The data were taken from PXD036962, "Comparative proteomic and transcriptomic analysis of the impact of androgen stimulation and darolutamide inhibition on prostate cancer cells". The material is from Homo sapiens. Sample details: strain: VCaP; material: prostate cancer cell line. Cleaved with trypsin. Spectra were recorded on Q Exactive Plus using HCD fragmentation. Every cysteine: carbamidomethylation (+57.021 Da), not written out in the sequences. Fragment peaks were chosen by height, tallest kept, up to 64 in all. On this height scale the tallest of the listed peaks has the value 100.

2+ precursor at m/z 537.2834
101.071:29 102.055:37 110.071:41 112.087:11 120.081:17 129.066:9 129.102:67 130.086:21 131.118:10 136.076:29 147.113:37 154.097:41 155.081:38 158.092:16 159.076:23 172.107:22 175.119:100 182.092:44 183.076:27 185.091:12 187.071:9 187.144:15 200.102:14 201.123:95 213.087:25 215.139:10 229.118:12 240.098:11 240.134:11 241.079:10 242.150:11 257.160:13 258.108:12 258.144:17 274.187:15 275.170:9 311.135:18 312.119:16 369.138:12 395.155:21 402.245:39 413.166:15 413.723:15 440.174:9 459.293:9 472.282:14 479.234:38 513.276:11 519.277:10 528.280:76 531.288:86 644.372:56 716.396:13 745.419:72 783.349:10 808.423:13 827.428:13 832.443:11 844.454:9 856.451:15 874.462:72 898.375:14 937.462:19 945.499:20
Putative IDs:
  QAETLEQVR - 0.99
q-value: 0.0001
Protein's organism: Homo sapiens
Precursor neutral mass: 1072.552 Da
Peak labels: y1+ = 175.119; y2+ = 274.187; y3+ = 402.245; y4+ = 531.288; y5+ = 644.372; y6+ = 745.419; y7+ = 874.462; y8+ = 945.499; b2+ = 200.102; y1-NH3+ = 158.092; y2-NH3+ = 257.160; y4-H2O+ = 513.276; y7-H2O+ = 856.451; b2-H2O+ = 182.092; b2-NH3+ = 183.076; b3-H2O+ = 311.135; b3-NH3+ = 312.119; b4-NH3+ = 413.166; b7-NH3+ = 783.349; a1+ = 101.071; a2+ = 172.107; p-H2O++ = 528.280; internal TL-CO = 187.144; internal TL = 215.139; internal EQ-H2O = 240.098; internal EQ = 258.108; imm E = 102.055; imm R-NH3 = 112.087